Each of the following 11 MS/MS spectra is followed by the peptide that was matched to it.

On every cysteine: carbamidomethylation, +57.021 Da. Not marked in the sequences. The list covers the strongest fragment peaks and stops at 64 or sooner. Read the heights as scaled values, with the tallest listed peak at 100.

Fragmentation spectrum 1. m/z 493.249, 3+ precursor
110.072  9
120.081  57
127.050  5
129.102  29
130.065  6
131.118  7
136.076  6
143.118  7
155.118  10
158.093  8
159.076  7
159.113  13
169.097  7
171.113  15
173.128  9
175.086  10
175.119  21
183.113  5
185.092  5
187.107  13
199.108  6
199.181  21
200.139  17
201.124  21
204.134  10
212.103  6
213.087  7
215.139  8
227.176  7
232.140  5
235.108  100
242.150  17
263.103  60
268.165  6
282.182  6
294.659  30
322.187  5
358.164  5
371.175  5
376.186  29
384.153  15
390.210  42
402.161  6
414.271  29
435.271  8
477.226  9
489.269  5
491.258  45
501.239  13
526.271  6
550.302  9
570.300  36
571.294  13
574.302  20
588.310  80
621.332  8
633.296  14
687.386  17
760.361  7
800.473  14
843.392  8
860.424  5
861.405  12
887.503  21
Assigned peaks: [(175.119, "y1+"), (232.140, "y2+"), (390.210, "y4+"), (491.258, "y5+"), (588.310, "y6+"), (294.659, "y6++"), (760.361, "y8+"), (861.405, "y9+"), (263.103, "b2+"), (376.186, "b3+"), (489.269, "b4+"), (158.093, "y1-NH3+"), (570.300, "y6-H2O+"), (843.392, "y9-H2O+"), (235.108, "a2+"), (159.076, "TG internal"), (171.113, "PT-CO internal"), (185.092, "DP-CO internal"), (199.108, "PT internal"), (199.181, "II-CO internal"), (213.087, "DP internal"), (227.176, "II internal"), (242.150, "IQ internal"), (402.161, "QTGD internal"), (120.081, "imm F")]
Rank 1: DFIIQTGDPTGTGR
Posterior probability: 99%
Modified residues: none
Chemical formula: C63H100N18O23
Bonds covered: 10 of 13

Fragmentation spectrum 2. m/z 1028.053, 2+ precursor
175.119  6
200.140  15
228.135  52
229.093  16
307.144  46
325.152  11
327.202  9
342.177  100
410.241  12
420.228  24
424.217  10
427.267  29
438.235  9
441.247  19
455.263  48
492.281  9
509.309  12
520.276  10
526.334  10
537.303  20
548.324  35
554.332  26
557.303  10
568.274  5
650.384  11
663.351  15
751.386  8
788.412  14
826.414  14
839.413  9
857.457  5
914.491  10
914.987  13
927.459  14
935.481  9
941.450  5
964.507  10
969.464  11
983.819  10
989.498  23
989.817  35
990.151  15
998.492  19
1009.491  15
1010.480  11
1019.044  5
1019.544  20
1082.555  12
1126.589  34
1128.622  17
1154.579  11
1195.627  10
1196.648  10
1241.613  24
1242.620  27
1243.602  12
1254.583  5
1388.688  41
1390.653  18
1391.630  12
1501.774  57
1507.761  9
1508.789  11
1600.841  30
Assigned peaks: [(307.144, "y2+"), (420.228, "y3+"), (548.324, "y4+"), (663.351, "y5+"), (826.414, "y6+"), (927.459, "y7+"), (998.492, "y8+"), (1126.589, "y9+"), (1241.613, "y10+"), (1388.688, "y11+"), (1501.774, "y12+"), (751.386, "y12++"), (1600.841, "y13+"), (857.457, "y14++"), (914.491, "y15++"), (228.135, "b2+"), (342.177, "b3+"), (455.263, "b4+"), (554.332, "b5+"), (1507.761, "b13+"), (325.152, "b3-NH3+"), (438.235, "b4-NH3+"), (537.303, "b5-NH3+"), (650.384, "b6-NH3+"), (200.140, "a2+"), (427.267, "a4+"), (526.334, "a5+"), (1019.044, "p-H2O++"), (1019.544, "p-NH3++"), (229.093, "NN internal"), (327.202, "NLV internal"), (441.247, "NNLV internal"), (520.276, "YDKL internal"), (914.987, "y15++ isotope"), (1242.620, "y10+ isotope")]
Rank 1: LNNLVLFDKATYDKLCK
Posterior probability: 99%
Modified residues: only the fixed ones
Chemical formula: C93H151N23O27S
Bonds covered: 14 of 16

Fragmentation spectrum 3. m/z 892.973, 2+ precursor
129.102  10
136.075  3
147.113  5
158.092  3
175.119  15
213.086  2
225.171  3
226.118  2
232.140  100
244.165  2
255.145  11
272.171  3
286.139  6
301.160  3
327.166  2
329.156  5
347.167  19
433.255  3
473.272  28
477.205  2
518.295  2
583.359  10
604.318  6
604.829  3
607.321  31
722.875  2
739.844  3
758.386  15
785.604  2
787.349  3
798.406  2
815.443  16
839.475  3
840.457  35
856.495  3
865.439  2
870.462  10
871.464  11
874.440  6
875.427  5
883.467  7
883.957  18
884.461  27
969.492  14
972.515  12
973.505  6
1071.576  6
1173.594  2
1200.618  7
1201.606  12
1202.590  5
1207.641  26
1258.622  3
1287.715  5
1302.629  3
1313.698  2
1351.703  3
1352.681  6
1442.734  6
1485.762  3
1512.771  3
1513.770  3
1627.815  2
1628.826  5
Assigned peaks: [(175.119, "y1+"), (758.386, "y7+"), (871.464, "y8+"), (972.515, "y9+"), (1071.576, "y10+"), (1200.618, "y11+"), (1313.698, "y12+"), (1442.734, "y13+"), (158.092, "y1-NH3+"), (226.118, "b2-H2O+"), (883.957, "p-H2O++"), (884.461, "p-NH3++")]
Rank 1: DKVELEVTLPGEGKDR
Posterior probability: 95%
Modified residues: none
Chemical formula: C76H129N21O28
Bonds covered: 8 of 15
Apparently also in the isolation window: RLYPAVDEQETPLPR/2 at m/z 892.47, with y2+ 272.171, b3+ 433.255, y5+ 583.359, b7+ 815.443, y7+ 840.457, b11+ 1302.629, b13+ 1512.771

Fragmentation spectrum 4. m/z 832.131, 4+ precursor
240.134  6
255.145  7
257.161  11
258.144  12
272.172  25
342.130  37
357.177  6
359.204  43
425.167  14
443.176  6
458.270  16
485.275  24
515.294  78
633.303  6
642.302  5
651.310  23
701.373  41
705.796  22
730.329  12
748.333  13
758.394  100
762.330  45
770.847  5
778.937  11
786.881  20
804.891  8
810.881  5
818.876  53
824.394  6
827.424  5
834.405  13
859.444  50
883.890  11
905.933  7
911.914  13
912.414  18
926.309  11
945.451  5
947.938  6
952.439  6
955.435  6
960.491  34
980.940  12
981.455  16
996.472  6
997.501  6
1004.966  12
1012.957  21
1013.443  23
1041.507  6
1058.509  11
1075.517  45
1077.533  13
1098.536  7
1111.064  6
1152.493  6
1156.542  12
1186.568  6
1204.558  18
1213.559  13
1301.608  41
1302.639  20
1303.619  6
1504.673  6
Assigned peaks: [(272.172, "y2+"), (359.204, "y3+"), (458.270, "y4+"), (515.294, "y5+"), (701.373, "y6+"), (758.394, "y7+"), (859.444, "y8+"), (960.491, "y9+"), (1075.517, "y10+"), (1204.558, "y11+"), (1301.608, "y12+"), (651.310, "y12++"), (257.161, "b2+"), (485.275, "b4+"), (834.405, "b7+"), (705.796, "b12++"), (762.330, "b13++"), (818.876, "b14++"), (911.914, "b15++"), (955.435, "b16++"), (1012.957, "b17++"), (255.145, "y2-NH3+"), (642.302, "y12-H2O++"), (240.134, "b2-NH3+"), (342.130, "DPE internal"), (357.177, "QEV internal"), (443.176, "PEDT internal"), (912.414, "b15++ isotope")]
Rank 1: KQEVPHDGPM[Oxidation]CDLLWSDPEDTTGWGVSPR
Posterior probability: 99%
Modified residues: oxidation on M10
Chemical formula: C143H213N39O49S2
Bonds covered: 19 of 28

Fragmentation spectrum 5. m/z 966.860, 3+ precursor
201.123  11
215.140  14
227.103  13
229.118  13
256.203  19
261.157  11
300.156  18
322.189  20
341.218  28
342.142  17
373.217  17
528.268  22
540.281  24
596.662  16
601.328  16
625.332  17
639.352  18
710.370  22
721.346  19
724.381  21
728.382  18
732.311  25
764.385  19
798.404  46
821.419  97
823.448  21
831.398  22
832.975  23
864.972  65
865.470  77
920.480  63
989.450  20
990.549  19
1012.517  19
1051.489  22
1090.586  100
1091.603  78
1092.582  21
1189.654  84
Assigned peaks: [(373.217, "y3+"), (601.328, "y5+"), (764.385, "y6+"), (821.419, "y7+"), (920.480, "y8+"), (1090.586, "y10+"), (1189.654, "y11+"), (864.972, "y16++"), (229.118, "b2+"), (528.268, "b5+"), (728.382, "b7+"), (832.975, "y16-CH4SO++"), (710.370, "b7-H2O+"), (823.448, "b8-H2O+"), (201.123, "a2+"), (215.140, "TI internal"), (300.156, "VEA internal"), (540.281, "PPM[Oxidation]VV internal"), (639.352, "PPM[Oxidation]VVV internal"), (865.470, "y16++ isotope")]
Rank 1: EVVEAVTIVETPPM[Oxidation]VVVGIVGYVETPR
Posterior probability: 90%
Modified residues: oxidation on M14
Chemical formula: C131H216N30O41S
Bonds covered: 11 of 26

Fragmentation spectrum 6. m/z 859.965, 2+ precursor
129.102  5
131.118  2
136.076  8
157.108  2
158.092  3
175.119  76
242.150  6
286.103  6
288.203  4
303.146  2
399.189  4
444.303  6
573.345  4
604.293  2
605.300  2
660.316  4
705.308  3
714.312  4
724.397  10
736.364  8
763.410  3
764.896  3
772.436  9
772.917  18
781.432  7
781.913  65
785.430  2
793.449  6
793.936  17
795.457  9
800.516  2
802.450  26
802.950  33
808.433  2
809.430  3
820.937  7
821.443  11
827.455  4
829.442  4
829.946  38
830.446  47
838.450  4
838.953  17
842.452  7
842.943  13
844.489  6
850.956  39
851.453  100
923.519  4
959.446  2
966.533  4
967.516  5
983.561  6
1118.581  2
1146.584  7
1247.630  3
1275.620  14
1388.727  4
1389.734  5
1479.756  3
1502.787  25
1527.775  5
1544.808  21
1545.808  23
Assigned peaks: [(175.119, "y1+"), (444.303, "y3+"), (573.345, "y4+"), (983.561, "y8+"), (802.450, "y13++"), (736.364, "b6+"), (1146.584, "b10+"), (1275.620, "b11+"), (1388.727, "b12+"), (1544.808, "b13+"), (772.917, "b13++"), (157.108, "y1-H2O+"), (158.092, "y1-NH3+"), (966.533, "y8-NH3+"), (793.449, "y13-H2O++"), (793.936, "y13-NH3++"), (286.103, "b3-H2O+"), (399.189, "b4-H2O+"), (1527.775, "b13-NH3+"), (1118.581, "a10+"), (1247.630, "a11+"), (850.956, "p-H2O++"), (851.453, "p-NH3++"), (136.076, "imm Y"), (802.950, "y13++ isotope"), (1389.734, "b12+ isotope"), (1545.808, "b13+ isotope")]
Rank 1: DTSLYRPALEELRR
Posterior probability: 90%
Modified residues: none
Chemical formula: C74H123N23O24
Bonds covered: 6 of 13

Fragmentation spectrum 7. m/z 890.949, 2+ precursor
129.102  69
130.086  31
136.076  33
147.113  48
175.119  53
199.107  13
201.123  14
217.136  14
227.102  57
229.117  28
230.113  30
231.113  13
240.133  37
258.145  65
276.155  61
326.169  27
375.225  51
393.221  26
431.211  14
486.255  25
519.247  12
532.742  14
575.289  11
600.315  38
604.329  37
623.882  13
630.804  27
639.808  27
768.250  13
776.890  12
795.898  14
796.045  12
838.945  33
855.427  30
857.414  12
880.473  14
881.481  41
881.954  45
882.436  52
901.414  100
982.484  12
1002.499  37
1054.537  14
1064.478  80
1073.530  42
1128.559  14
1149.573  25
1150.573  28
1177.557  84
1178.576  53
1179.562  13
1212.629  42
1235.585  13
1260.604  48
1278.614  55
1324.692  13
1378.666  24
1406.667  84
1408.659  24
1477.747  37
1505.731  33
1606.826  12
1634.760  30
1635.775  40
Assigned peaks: [(147.113, "y1+"), (276.155, "y2+"), (375.225, "y3+"), (604.329, "y5+"), (880.473, "y7+"), (776.890, "y12++"), (229.117, "b2+"), (600.315, "b5+"), (901.414, "b7+"), (1064.478, "b8+"), (532.742, "b8++"), (1177.557, "b9+"), (1278.614, "b10+"), (639.808, "b10++"), (1406.667, "b11+"), (1505.731, "b12+"), (129.102, "y1-H2O+"), (130.086, "y1-NH3+"), (258.145, "y2-H2O+"), (486.255, "y4-NH3+"), (1260.604, "b10-H2O+"), (630.804, "b10-H2O++"), (201.123, "a2+"), (1149.573, "a9+"), (1378.666, "a11+"), (1477.747, "a12+"), (882.436, "p-NH3++"), (230.113, "TQ internal"), (136.076, "imm Y"), (1150.573, "a9+ isotope")]
Rank 1: VENTRWDYLTQVEK
Posterior probability: 99%
Modified residues: none
Chemical formula: C79H121N21O26
Bonds covered: 9 of 13

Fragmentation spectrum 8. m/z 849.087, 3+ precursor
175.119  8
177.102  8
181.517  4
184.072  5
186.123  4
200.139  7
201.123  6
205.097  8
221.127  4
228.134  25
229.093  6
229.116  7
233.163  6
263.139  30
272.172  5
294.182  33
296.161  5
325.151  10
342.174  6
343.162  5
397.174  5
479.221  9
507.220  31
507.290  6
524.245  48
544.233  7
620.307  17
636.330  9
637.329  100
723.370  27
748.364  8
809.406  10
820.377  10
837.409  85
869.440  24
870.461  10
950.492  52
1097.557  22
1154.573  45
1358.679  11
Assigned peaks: [(294.182, "y2+"), (507.290, "y4+"), (636.330, "y5+"), (723.370, "y6+"), (837.409, "y7+"), (950.492, "y8+"), (1097.557, "y9+"), (1154.573, "y10+"), (1358.679, "y12+"), (296.161, "b3+"), (524.245, "b5+"), (637.329, "b6+"), (820.377, "y7-NH3+"), (507.220, "b5-NH3+"), (620.307, "b6-NH3+"), (748.364, "b7-NH3+"), (177.102, "GF-CO internal"), (200.139, "LN-CO internal"), (205.097, "GF internal"), (228.134, "LN internal"), (229.093, "NN internal"), (325.151, "ENV-H2O internal"), (342.174, "LNN internal"), (343.162, "ENV internal")]
Rank 1: [Gln->pyro-Glu]-QALNNLQSTFSGFGFINSENVFK
Posterior probability: 99%
Modified residues: cyclisation to pyroglutamate on the N-terminus
Chemical formula: C116H169N29O36
Bonds covered: 12 of 22

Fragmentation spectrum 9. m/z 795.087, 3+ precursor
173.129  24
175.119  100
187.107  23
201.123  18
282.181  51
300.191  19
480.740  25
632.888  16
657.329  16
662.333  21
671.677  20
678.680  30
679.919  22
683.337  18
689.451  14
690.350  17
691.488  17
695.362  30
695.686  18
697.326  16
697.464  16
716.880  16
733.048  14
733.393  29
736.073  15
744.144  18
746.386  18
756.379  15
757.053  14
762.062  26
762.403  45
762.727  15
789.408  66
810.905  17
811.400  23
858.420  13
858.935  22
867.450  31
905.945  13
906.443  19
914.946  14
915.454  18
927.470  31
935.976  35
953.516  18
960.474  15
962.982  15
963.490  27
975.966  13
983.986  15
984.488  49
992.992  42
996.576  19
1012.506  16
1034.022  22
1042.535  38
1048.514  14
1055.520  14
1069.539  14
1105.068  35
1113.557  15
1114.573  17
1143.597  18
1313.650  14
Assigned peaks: [(175.119, "y1+"), (960.474, "y7+"), (480.740, "y7++"), (746.386, "y11++"), (810.905, "y12++"), (867.450, "y13++"), (935.976, "y14++"), (992.992, "y15++"), (1042.535, "y16++"), (733.048, "y17+++"), (762.062, "y18+++"), (187.107, "b2+"), (300.191, "b3+"), (1105.068, "b18++"), (858.935, "y13-NH3++"), (927.470, "y14-NH3++"), (983.986, "y15-H2O++"), (984.488, "y15-NH3++"), (1034.022, "y16-NH3++"), (282.181, "b3-H2O+"), (789.408, "p-NH3+++"), (173.129, "SI-CO internal"), (201.123, "SI internal"), (811.400, "y12++ isotope")]
Rank 1: VSIVNHLEFLRDEELEERR
Posterior probability: 99%
Modified residues: none
Chemical formula: C103H167N31O34
Bonds covered: 10 of 18

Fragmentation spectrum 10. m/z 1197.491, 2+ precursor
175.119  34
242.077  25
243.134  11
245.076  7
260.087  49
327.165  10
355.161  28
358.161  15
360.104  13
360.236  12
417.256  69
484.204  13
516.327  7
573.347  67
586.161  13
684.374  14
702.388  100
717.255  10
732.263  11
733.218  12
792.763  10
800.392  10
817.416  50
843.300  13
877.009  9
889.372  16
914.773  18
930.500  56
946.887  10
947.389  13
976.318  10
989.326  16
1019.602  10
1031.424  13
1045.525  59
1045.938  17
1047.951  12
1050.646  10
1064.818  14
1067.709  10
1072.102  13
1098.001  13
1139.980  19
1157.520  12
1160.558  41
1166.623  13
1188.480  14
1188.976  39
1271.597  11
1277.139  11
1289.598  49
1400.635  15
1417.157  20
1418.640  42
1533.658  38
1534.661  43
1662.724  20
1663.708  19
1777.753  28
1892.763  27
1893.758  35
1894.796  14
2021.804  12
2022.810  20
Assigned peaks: [(175.119, "y1+"), (360.236, "y3+"), (417.256, "y4+"), (516.327, "y5+"), (573.347, "y6+"), (702.388, "y7+"), (817.416, "y8+"), (930.500, "y9+"), (1045.525, "y10+"), (1160.558, "y11+"), (1289.598, "y12+"), (1418.640, "y13+"), (1533.658, "y14+"), (889.372, "y16++"), (1892.763, "y17+"), (946.887, "y17++"), (2021.804, "y18+"), (1139.980, "y21++"), (260.087, "b3+"), (732.263, "b7+"), (684.374, "y7-H2O+"), (800.392, "y8-NH3+"), (1271.597, "y12-H2O+"), (1400.635, "y13-H2O+"), (242.077, "b3-H2O+"), (355.161, "b4-H2O+"), (484.204, "b5-H2O+"), (843.300, "b8-H2O+"), (1188.480, "p-H2O++"), (1188.976, "p-NH3++"), (243.134, "LE internal"), (245.076, "ED internal"), (358.161, "LED internal"), (360.104, "EDD internal"), (947.389, "y17++ isotope"), (1534.661, "y14+ isotope"), (1893.758, "y17+ isotope"), (2022.810, "y18+ isotope")]
Rank 1: DGSLEDDEDEEDDLDEGVGGKR
Posterior probability: 99%
Modified residues: none
Chemical formula: C93H144N26O48
Bonds covered: 19 of 21

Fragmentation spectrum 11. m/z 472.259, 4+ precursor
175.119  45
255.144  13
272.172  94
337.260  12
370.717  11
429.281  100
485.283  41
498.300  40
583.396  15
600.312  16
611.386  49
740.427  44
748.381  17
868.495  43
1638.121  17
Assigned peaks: [(175.119, "y1+"), (272.172, "y2+"), (485.283, "y4+"), (600.312, "y5+"), (498.300, "b4+"), (611.386, "b5+"), (740.427, "b6+"), (370.717, "b6++"), (868.495, "b7+"), (255.144, "y2-NH3+"), (583.396, "a5+")]
Rank 1: VRELLEQISAFDNVPR
Posterior probability: 99%
Modified residues: none
Chemical formula: C83H136N24O26
Bonds covered: 8 of 15

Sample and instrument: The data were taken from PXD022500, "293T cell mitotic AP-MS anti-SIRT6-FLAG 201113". Taxon: Homo sapiens. Sample conditions: strain: HEK293T; material: cells; treatment: paclitaxel (mitotic arrest); time: mitosis; medium: DMEM with 10% fetal bovine serum; extract: anti-FLAG immunoprecipitation, in-gel digest. The peptides result from digestion with trypsin. Data were collected with HCD fragmentation on Q Exactive HF.